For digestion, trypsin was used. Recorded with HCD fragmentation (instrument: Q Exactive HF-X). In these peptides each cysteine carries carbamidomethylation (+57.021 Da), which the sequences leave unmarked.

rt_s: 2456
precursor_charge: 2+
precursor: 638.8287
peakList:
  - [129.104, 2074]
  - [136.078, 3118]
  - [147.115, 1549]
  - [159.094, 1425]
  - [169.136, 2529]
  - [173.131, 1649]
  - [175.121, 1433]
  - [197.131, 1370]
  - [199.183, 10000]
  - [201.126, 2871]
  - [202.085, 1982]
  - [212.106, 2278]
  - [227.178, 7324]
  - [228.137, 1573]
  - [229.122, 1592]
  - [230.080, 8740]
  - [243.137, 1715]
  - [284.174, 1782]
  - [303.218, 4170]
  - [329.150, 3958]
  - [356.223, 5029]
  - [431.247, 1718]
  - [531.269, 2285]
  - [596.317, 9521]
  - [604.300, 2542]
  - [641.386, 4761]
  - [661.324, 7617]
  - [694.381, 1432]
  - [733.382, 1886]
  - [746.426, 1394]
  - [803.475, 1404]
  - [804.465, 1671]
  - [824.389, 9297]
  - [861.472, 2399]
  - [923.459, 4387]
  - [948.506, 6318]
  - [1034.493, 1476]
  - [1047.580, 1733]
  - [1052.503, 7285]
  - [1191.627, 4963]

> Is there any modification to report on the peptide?
No modification to report.

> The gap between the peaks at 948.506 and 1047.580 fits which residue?
The two peaks differ by 99.074; this matches valine (V), residue mass 99.068.

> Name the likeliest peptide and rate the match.
NDVSGYPIFHK, 99%

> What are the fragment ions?
147.115 is y1, 284.174 is y2, 431.247 is y3, 641.386 is y5, 861.472 is y7, 948.506 is y8, 1047.580 is y9, 230.080 is b2, 329.150 is b3, 129.104 is y1-H2O, 202.085 is a2, 136.078 is immonium Y